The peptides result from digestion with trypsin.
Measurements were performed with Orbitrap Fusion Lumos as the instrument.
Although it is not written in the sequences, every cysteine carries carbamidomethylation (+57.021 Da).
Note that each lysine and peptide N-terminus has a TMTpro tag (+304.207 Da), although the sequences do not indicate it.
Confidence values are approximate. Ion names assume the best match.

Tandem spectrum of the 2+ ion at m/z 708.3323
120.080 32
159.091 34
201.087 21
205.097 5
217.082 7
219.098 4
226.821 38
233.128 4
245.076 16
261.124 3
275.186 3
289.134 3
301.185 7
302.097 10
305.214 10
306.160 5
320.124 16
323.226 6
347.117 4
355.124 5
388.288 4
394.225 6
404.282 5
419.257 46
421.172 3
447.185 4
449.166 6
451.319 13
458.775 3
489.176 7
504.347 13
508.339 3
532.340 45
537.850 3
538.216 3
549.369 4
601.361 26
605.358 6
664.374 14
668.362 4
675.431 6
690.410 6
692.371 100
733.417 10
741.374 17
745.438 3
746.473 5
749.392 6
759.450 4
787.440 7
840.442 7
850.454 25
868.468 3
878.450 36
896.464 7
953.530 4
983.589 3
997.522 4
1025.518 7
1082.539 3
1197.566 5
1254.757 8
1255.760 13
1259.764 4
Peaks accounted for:
y2 +EA	219.098
y5 +FGD	538.216
b1 +N	419.257
b2 +I	532.340
b3 +C	692.371
b4 +W	878.450
b5 +F	1025.518
b6 +G	1082.539
b7 +D	1197.566
y2-H2O	201.087
a2	504.347
a3	664.374
a4	850.454
a5	997.522
internal FG	205.097
internal DE-CO	217.082
internal DE	245.076
internal GDE	302.097
internal FGD	320.124
internal CW	347.117
internal FGDE	449.166
imm F	120.080
imm W	159.091
intact tag	305.214
Assignment: NICWFGDEA
ID confidence: 0.99
PTMs: only the fixed ones
Calculated mass: 1414.6512 Da
Mass error: -0.8 ppm
Share of listed intensity explained: 63%
Bond coverage: 7 of 8
Measured neutral mass: 1414.650 Da